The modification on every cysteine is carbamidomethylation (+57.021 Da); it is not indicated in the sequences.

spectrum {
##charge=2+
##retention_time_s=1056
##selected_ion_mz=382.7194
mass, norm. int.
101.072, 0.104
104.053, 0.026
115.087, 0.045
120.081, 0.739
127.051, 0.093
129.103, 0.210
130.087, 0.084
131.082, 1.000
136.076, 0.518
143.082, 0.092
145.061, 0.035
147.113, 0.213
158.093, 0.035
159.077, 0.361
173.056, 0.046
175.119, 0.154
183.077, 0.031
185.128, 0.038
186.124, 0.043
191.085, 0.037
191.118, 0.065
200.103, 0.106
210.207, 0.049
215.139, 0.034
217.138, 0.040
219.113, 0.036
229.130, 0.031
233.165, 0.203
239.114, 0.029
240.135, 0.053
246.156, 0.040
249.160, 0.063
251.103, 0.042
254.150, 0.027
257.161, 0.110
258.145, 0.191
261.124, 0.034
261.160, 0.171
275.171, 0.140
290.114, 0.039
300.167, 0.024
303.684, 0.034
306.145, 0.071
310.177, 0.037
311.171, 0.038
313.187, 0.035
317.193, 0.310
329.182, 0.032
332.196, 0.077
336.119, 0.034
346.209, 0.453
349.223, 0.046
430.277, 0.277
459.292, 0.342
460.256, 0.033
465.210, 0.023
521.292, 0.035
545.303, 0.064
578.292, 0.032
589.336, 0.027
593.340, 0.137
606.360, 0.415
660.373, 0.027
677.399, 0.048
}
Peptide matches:
#1 TGFLAQK: leaning
#2 TGFLQAK: doubtful
Two adjacent residues could be the other way round.
Neutral mass: 763.424 Da
Peak identities, assuming the first: y1 (147.113), y2 (275.171), y3 (346.209), y4 (459.292), y5 (606.360), y5(2+) (303.684), y6(2+) (332.196), b2 (159.077), b3 (306.145), y1-H2O (129.103), y1-NH3 (130.087), y2-H2O (257.161), y2-NH3 (258.145), y3-NH3 (329.182), y5-NH3 (589.336), a2 (131.082), internal-LA (185.128), internal-AQ (200.103), internal-FL-CO (233.165), internal-FL (261.160), internal-LAQ (313.187), internal-FLAQ (460.256), Imm-Q (101.072), Imm-F (120.081)

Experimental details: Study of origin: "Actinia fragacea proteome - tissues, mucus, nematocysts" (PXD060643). The sample was obtained from Actinia fragacea. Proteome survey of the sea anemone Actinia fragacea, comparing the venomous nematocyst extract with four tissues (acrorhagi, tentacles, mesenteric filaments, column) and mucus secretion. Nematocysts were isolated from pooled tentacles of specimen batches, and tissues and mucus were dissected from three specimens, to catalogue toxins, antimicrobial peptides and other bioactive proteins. Sample conditions: extract: SDT buffer protein extract, trypsin digest. The proteins underwent trypsin digestion. Fragmentation was carried out by HCD, with Q Exactive HF as the instrument.